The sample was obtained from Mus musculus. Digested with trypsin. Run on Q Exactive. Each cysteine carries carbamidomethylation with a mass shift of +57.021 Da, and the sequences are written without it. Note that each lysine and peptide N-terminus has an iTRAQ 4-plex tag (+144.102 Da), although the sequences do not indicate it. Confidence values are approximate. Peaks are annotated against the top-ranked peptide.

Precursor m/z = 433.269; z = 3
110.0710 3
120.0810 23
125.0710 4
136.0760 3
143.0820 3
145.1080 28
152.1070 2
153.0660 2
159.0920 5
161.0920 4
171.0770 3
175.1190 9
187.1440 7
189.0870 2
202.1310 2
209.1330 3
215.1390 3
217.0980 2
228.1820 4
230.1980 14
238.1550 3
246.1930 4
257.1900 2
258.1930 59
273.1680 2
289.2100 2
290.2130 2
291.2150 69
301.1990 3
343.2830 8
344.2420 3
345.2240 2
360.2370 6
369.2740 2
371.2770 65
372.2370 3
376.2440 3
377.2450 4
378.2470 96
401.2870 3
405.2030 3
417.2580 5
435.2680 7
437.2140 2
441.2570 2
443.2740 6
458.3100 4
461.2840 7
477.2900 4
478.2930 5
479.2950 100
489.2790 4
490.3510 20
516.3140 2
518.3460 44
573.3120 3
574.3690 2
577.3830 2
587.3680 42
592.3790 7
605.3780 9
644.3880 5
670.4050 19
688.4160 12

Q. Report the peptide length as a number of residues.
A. Its length is 9 residues.

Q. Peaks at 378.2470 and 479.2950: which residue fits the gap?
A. The residue mass of threonine (T) is 101.0477, which matches the gap of 101.0480.

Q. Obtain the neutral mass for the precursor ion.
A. Taking the proton mass 1.00728 off the m/z and then multiplying by 3 gives 1296.785 Da.

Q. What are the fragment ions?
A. 291.2150 is y1 | 378.2470 is y2 | 479.2950 is y3 | 592.3790 is y4 | 258.1930 is b1 | 371.2770 is b2 | 518.3460 is b3 | 605.3780 is b4 | 360.2370 is y2-H2O | 461.2840 is y3-H2O | 574.3690 is y4-H2O | 587.3680 is b4-H2O | 688.4160 is b5-H2O | 230.1980 is a1 | 343.2830 is a2 | 490.3510 is a3 | 577.3830 is a4 | 161.0920 is int. ST-CO | 171.0770 is int. ST-H2O | 187.1440 is int. TI-CO | 189.0870 is int. ST | 215.1390 is int. TI | 120.0810 is immonium F | 145.1080 is intact tag

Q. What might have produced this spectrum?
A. LIFSTITSK
Confidence in the match: 99%

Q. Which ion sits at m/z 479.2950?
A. Identity of m/z 479.2950: y3 - the last 3 residues (TSK), charge 1+.

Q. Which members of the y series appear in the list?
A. y1, y2, y3 and y4.

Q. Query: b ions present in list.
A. b1, b2, b3 and b4.